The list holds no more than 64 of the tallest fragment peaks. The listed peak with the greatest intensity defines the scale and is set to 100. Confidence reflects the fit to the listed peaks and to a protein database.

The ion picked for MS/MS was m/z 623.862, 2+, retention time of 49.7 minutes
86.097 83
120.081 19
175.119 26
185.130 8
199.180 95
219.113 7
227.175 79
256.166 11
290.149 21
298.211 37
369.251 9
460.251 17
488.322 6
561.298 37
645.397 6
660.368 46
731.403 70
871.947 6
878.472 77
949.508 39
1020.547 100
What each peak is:
175.119 → y1 +R
290.149 → y2 +D
460.251 → y4 +GL
561.298 → y5 +T
660.368 → y6 +V
731.403 → y7 +A
878.472 → y8 +F
949.508 → y9 +A
1020.547 → y10 +A
227.175 → b2 +LL
298.211 → b3 +A
369.251 → b4 +A
199.180 → a2
185.130 → int(LA)
219.113 → int(AF)
256.166 → int(LAA)
86.097 → imm. L/I
120.081 → imm. F
Possible peptides:
  LLAAFAVTGLDR	secure, 99%
Modified residues: none
Matched intensity: 98%
Bond coverage: 9 of 11
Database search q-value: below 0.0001
Protein match: ATP-NAD kinase (RAM_01750, A0A9R0NQQ3)
Taxon: Amycolatopsis mediterranei
Observed mass: 1245.709 Da

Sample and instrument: Material from Amycolatopsis mediterranei S699 was analysed. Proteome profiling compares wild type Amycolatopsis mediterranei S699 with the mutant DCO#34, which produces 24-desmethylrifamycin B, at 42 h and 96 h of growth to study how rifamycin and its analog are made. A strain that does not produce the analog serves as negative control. Conditions of this sample: material: cells. Protease for the digest: trypsin. Run on Q Exactive.